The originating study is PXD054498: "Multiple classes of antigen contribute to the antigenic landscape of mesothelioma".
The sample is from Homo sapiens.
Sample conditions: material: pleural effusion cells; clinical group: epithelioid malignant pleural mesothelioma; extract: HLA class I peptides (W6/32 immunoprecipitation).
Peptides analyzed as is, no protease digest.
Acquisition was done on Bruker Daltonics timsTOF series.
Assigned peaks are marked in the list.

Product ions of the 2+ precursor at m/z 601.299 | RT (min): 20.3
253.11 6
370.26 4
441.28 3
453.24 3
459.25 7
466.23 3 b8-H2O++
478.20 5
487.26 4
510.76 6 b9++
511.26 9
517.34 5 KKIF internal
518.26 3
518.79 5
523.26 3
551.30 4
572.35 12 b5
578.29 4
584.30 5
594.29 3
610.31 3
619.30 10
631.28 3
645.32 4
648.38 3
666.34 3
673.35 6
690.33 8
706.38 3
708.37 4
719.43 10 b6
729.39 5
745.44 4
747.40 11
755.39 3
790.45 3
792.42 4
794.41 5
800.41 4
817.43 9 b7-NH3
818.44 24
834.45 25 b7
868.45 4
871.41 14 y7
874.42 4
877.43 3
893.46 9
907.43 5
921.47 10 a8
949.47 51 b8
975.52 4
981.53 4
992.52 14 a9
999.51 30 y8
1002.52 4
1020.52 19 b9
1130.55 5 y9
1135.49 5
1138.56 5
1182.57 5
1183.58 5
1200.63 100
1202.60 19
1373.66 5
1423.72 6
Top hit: AMKKIFDDAY
Assignment confidence: 99%
PTMs: none | Theoretical neutral mass: 1200.5849 Da | From protein: Vesicle-fusing ATPase (NSF, P46459) | Residues: 584-593 | Species: Homo sapiens